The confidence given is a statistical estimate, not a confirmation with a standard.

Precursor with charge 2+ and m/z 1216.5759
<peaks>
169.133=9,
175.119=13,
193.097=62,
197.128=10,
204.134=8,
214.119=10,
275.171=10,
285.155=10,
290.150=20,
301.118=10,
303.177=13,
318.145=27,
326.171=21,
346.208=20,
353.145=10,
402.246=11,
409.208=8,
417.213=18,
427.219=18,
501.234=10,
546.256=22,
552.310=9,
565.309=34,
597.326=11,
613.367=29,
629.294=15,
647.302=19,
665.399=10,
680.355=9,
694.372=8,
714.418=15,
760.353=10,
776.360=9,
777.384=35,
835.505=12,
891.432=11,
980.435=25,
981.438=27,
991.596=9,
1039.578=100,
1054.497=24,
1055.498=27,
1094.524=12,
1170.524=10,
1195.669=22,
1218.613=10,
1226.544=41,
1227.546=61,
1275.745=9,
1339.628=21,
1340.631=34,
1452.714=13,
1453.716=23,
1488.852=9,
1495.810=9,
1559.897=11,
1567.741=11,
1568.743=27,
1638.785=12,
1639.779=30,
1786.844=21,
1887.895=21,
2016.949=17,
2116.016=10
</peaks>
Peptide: (+57.02)-YPVETFADLLGDYNPDYVQR (prob. 0.70) / something else (prob. 0.30)
Peak identities: y1+ 175.119 | y2+ 303.177 | y3+ 402.246 | y4+ 565.309 | y6+ 777.384 | y7+ 891.432 | y8+ 1054.497 | y10+ 1226.544 | y11+ 1339.628 | y12+ 1452.714 | y13+ 1567.741 | y14+ 1638.785 | b2+ 318.145 | b3+ 417.213 | b4+ 546.256 | b5+ 647.302 | b8+ 980.435 | b5-H2O+ 629.294 | b6-H2O+ 776.360 | a1+ 193.097 | a2+ 290.150 | internal PVE 326.171 | internal PVET 427.219 | b8+ iso1 981.438 | y8+ iso1 1055.498 | y10+ iso1 1227.546 | y11+ iso1 1340.631

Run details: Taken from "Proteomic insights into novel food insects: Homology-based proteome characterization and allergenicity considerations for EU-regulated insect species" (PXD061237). Six edible insect species were profiled by nanoflow LC-MS/MS to build homology-based protein databases and detect allergens. The design compares species rather than treatments. The sample: material: dried whole insect powder. The digestion used trypsin. For these measurements the instrument was Q Exactive HF.